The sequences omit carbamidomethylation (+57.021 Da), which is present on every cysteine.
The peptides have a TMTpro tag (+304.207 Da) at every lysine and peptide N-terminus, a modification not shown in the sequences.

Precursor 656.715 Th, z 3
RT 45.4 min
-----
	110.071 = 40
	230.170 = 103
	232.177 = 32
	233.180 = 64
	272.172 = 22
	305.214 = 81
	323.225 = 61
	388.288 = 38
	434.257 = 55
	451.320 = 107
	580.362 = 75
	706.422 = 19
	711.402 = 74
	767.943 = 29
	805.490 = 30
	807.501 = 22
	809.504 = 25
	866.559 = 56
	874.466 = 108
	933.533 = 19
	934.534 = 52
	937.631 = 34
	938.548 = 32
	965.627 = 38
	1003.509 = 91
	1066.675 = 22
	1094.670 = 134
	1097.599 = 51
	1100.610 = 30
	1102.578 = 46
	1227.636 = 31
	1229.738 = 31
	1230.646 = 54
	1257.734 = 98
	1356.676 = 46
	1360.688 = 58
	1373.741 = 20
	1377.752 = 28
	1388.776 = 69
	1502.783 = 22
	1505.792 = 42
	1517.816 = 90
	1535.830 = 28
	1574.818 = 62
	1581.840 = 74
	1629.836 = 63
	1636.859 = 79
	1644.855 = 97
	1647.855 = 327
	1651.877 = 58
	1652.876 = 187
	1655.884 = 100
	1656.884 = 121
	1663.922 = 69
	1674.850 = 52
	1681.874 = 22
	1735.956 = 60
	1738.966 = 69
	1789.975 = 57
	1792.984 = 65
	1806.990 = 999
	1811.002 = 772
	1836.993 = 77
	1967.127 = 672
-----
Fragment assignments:
m/z 451.320: y1+ +K
m/z 580.362: y2+ +E
m/z 711.402: y3+ +M
m/z 874.466: y4+ +Y
m/z 1003.509: y5+ +E
m/z 1102.578: y6+ +V
m/z 767.943: y7++ +K
m/z 434.257: b1+ +E
m/z 866.559: b2+ +K
m/z 965.627: b3+ +V
m/z 1094.670: b4+ +E
m/z 1257.734: b5+ +Y
m/z 1388.776: b6+ +M
m/z 1517.816: b7+ +E
m/z 937.631: a3+
m/z 1066.675: a4+
m/z 1229.738: a5+
m/z 305.214: intact tag
Match: EKVEYMEK
Probability correct: 0.99
Modified residues: only the fixed ones | Molecular formula: C70[13C]21H149N13[15N]6O25S | Monoisotopic mass: 1967.1219 Da | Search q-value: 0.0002 | Residues the ladder does not order: none

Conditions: The sample was prepared from Rattus norvegicus. Experimental condition: material: hippocampus; time: aged (70 weeks old at start); tmt mix: ethanol gavage and water gavage rats; fraction: 1. The digesting enzyme was trypsin. Mass spectrometer: Q Exactive HF.